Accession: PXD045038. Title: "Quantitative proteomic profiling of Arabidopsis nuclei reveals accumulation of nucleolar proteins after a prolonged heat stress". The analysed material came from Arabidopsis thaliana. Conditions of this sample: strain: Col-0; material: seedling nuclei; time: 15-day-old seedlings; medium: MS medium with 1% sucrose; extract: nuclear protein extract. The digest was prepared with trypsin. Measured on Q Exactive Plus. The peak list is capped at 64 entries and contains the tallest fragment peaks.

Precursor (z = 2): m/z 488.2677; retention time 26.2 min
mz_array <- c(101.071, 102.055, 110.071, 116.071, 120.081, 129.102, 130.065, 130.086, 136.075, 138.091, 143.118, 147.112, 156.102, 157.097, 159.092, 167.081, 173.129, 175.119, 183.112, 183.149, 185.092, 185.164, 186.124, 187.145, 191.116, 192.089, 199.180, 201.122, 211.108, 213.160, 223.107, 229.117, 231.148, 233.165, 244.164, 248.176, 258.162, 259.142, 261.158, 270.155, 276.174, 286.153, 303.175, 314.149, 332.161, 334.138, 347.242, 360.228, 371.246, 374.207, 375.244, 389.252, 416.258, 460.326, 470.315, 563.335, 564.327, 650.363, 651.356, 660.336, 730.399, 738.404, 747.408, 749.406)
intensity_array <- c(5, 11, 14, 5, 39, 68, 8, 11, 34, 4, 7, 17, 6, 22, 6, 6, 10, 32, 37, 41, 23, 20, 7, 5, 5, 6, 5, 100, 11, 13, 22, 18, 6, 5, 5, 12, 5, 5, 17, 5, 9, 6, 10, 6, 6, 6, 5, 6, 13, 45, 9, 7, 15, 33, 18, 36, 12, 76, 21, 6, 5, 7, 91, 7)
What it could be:
1. EVPSFIQR [firm]
PTMs: none
Mass error: +2.4 ppm
Intensity explained: 52%
Cleavages seen: 6 of 7
Measured neutral mass: 974.521 Da
Stretches of unproven order: E1-V2
What each peak is:
immonium Q	101.071
a1	102.055
immonium F	120.081
internal PS-CO	157.097
internal PS-H2O	167.081
y1	175.119
internal PS	185.092
a2	201.122
b2-H2O	211.108
b2	229.117
internal FI-CO	233.165
internal FI	261.158
y2-NH3	286.153
y2	303.175
internal PSF-H2O	314.149
internal PSF	332.161
y6++	374.207
y3	416.258
y4	563.335
y5	650.363
y6-NH3	730.399
y6	747.408